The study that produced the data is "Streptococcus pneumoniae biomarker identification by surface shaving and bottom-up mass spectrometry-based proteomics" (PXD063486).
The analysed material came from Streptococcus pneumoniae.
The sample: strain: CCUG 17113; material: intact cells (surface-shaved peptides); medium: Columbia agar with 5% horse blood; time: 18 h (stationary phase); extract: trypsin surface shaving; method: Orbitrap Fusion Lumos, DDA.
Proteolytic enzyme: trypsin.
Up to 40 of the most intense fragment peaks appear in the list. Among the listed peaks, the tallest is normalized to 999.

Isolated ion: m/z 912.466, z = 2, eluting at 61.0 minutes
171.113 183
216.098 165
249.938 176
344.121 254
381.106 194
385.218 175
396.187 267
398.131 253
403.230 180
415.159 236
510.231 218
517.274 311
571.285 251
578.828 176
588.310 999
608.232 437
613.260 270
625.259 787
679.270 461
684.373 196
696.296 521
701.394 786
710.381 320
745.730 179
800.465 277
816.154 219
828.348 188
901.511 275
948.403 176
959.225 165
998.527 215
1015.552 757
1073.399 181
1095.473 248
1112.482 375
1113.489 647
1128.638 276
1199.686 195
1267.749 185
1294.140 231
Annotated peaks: {"403.23": "y3 +QQK", "517.27": "y4 +N", "588.31": "y5 +A", "701.39": "y6 +I", "800.47": "y7 +V", "901.51": "y8 +T", "1015.55": "y9 +N", "1128.64": "y10 +I", "1199.69": "y11 +A", "396.19": "b4", "510.23": "b5 +N", "625.26": "b6 +D", "696.30": "b7 +A", "385.22": "y3-18", "571.29": "y5-17", "684.37": "y6-17", "998.53": "y9-17", "608.23": "b6-17", "679.27": "b7-17", "171.11": "internal-VA", "216.10": "internal-NT", "344.12": "internal-NND", "415.16": "internal-ANND"}
Likeliest peptide: [-17.0265]-QVANNDAINTVIANQQK
Confidence in the match: very high
Modified residues: cyclisation to pyroglutamate on the N-terminus; Formula: C76H126N24O28; Calculated monoisotopic mass: 1822.9173 Da; Backbone bonds with an ion: 11 of 16; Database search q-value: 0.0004; Protein: Peptidoglycan hydrolase PcsB (pcsB, A0A0H2US70); Species: Streptococcus pneumoniae; Observed mass: 1822.917 Da